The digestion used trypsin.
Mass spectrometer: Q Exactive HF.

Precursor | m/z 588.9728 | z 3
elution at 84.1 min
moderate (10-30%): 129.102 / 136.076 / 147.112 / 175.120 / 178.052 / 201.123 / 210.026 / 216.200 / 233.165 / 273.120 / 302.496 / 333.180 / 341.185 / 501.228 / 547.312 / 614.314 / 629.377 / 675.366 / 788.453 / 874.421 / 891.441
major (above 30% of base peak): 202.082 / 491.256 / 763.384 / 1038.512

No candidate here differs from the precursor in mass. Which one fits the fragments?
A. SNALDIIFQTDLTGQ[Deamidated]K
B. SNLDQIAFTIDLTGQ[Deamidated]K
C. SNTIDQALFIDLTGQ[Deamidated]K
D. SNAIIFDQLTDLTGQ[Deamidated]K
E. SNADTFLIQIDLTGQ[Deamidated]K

Answer: A, SNALDIIFQTDLTGQ[Deamidated]K.

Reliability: 0.95
Peak identities:
- y1, 147.112
- y3, 333.180
- y5, 547.312
- y7, 763.384
- y8, 891.441
- y9, 1038.512
- b2, 202.082
- b3, 273.120
- b5, 501.228
- b6, 614.314
- y1-H2O, 129.102
- y8-NH3, 874.421